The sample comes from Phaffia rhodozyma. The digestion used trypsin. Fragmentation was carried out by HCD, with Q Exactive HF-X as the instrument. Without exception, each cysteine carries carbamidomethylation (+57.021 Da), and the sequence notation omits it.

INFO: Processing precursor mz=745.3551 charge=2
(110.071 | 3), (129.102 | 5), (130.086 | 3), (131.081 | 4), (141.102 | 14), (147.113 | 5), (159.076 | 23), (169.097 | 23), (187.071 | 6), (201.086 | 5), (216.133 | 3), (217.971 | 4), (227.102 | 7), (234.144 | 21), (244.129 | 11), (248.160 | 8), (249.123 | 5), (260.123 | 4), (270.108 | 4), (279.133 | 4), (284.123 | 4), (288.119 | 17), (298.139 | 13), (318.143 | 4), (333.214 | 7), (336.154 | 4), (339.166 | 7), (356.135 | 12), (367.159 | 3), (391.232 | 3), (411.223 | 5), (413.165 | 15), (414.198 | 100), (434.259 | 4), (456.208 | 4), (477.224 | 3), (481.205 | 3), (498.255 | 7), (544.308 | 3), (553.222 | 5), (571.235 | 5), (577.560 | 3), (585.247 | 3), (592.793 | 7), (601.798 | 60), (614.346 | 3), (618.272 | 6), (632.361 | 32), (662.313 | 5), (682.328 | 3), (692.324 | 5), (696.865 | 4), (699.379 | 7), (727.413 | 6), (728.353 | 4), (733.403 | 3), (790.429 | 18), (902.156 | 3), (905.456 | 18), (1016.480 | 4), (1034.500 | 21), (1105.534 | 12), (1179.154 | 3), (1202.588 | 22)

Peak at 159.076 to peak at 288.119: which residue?
The step is 129.043; glutamate (E) has residue mass 129.043 and matches it.

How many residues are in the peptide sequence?
The peptide is 15 residues long.

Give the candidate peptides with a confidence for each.
TGEPAEDGTPTTVSK (confident)

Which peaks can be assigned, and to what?
m/z 601.798: y12 2+
m/z 632.361: y6
m/z 169.097: internal PA
m/z 159.076: b2
m/z 1202.588: y12
m/z 1034.500: y10
m/z 234.144: y2
m/z 790.429: y8
m/z 905.456: y9
m/z 288.119: b3
m/z 413.165: internal PAED
m/z 141.102: internal PA-CO
m/z 298.139: internal EPA
m/z 1105.534: y11
m/z 592.793: y12-H2O 2+
m/z 227.102: internal EP
m/z 333.214: y3
m/z 187.071: internal GE
m/z 147.113: y1
m/z 571.235: internal PAEDGT
m/z 129.102: y1-H2O
m/z 201.086: internal AE
m/z 434.259: y4
m/z 131.081: a2
m/z 1016.480: y10-H2O
m/z 260.123: a3
m/z 270.108: b3-H2O
m/z 284.123: internal GEP
m/z 456.208: b5
m/z 585.247: b6
m/z 733.403: y7
m/z 130.086: y1-NH3
m/z 216.133: y2-H2O
m/z 367.159: b4-H2O
m/z 614.346: y6-H2O

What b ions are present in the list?
b2, b3, b5 and b6.

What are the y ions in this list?
y1, y2, y3, y4, y6, y7, y8, y9, y10, y11 and y12.